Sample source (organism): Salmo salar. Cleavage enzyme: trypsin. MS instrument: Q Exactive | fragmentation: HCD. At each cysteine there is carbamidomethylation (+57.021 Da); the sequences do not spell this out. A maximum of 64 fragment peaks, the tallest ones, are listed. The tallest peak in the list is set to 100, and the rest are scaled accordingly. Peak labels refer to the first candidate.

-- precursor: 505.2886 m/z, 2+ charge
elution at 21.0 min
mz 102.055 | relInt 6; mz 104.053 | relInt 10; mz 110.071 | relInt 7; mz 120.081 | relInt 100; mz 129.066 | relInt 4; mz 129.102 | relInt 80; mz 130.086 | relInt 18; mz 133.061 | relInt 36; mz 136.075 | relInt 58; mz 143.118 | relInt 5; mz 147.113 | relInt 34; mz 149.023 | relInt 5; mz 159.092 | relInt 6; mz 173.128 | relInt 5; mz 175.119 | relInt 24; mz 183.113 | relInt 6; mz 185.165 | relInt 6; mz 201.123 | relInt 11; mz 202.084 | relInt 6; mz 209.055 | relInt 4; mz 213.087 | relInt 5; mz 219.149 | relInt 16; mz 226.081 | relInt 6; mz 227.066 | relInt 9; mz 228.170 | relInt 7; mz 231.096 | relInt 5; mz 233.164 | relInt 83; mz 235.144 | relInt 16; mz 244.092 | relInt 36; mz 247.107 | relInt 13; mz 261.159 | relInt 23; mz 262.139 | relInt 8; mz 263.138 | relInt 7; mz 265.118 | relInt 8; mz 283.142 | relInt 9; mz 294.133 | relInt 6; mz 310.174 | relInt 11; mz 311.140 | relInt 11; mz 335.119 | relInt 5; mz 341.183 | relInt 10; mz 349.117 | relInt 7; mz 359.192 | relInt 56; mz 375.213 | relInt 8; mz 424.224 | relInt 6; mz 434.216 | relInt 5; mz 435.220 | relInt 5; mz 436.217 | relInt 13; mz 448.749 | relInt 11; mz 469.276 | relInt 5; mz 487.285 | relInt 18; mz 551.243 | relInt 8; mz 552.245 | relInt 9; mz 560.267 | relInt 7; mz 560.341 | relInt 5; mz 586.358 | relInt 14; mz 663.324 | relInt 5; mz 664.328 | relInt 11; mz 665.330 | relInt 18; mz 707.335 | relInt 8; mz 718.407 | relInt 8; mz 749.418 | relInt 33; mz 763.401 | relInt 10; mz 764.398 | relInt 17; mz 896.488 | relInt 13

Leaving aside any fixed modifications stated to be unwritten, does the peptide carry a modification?
No, none.

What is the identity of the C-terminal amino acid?
The residue is lysine (K).

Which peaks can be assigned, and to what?
147.113: y1; 262.139: y2; 359.192: y3; 487.285: y4; 586.358: y5; 749.418: y6; 375.213: y6(2+); 896.488: y7; 448.749: y7(2+); 261.159: b2; 424.224: b3; 129.102: y1-18; 130.086: y1-17; 341.183: y3-18; 469.276: y4-18; 235.144: y4-18(2+); 233.164: a2; 213.087: int(PD); 228.170: int(VK); 263.138: int(YV); 283.142: int(FY-28); 311.140: int(FY); 120.081: immonium F; 136.075: immonium Y

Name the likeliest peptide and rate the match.
LFYVKPDK, probability 0.99